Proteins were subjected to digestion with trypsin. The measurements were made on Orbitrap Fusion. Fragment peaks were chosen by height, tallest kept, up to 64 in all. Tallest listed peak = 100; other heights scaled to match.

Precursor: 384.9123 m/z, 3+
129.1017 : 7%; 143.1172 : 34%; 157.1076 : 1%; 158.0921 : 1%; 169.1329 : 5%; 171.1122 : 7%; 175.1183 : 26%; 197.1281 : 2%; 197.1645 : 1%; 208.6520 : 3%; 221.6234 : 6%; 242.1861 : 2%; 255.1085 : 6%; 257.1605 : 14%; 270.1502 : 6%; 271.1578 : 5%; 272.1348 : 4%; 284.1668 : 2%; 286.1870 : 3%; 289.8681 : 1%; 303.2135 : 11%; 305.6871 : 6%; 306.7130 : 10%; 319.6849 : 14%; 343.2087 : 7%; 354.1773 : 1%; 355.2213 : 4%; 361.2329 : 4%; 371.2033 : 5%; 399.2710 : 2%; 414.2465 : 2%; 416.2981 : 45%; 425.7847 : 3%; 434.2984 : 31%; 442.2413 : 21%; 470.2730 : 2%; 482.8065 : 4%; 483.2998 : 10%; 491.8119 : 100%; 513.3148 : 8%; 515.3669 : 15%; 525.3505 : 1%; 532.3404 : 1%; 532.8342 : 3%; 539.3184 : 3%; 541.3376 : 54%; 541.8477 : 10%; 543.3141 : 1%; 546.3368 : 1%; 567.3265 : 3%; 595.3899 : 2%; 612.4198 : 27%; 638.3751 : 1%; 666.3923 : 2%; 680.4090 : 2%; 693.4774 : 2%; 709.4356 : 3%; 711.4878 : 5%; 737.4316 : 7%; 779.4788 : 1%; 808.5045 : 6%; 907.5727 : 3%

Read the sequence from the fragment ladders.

With m/z 384.9123 and charge 3+, the precursor has a neutral mass of 1151.715 Da.

y ladder (C-terminus first), start = water + proton (19.018):
y1 175.1183: +156.1005 = R
y2 303.2135: +128.0952 = K
y3 416.2981: +113.0846 = L/I
y4 515.3669: +99.0688 = V
y5 612.4198: +97.0529 = P
y6 711.4878: +99.0680 = V
From the final y ion to the full peptide (MH+): 441.23 = a gap, left open

b series | from N-terminus | start H+ (1.007):
b2 171.1122: +170.1049 = a gap that fits A + V, or G + L/I (order open)
b4 442.2413: +271.1291 = a gap that fits D + R (order open)
b 737.4316: +295.1903 = a gap, left open
MH+ - H2O - last b ion: 397.28 = a gap, left open

These steps get as far as [170.1049 Da][271.1291 Da]VPVLKR, leaving the gaps open. I and L are not distinguished.

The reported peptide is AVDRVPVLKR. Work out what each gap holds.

AV weighs 170.106, for the gap of 170.1049.
DR weighs 271.128, for the gap of 271.1291.
Total: 1151.714 Da calculated, 1151.715 Da from the precursor.

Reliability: 99%
Fragment annotation:
mz,ion
175.1183,y(1) +R
303.2135,y(2) +K
416.2981,y(3) +L
208.6520,y(3)++
515.3669,y(4) +V
612.4198,y(5) +P
306.7130,y(5)++
711.4878,y(6) +V
434.2984,y(7)++ +R
289.8681,y(7)+++
491.8119,y(8)++ +D
361.2329,y(9)+++ +V
171.1122,b(2) +AV
442.2413,b(4) +DR
221.6234,b(4)++
271.1578,b(5)++ +V
319.6849,b(6)++ +P
737.4316,b(7) +V
157.1076,y(1)-H2O
158.0921,y(1)-NH3
286.1870,y(2)-NH3
399.2710,y(3)-NH3
595.3899,y(5)-NH3
425.7847,y(7)-NH3++
482.8065,y(8)-H2O++
483.2998,y(8)-NH3++
532.3404,y(9)-H2O++
532.8342,y(9)-NH3++
143.1172,a(2)
414.2465,a(4)
709.4356,a(7)
169.1329,internal VP-CO
197.1281,internal VP
242.1861,internal LK
272.1348,internal DR
371.2033,internal VDR
470.2730,internal VDRV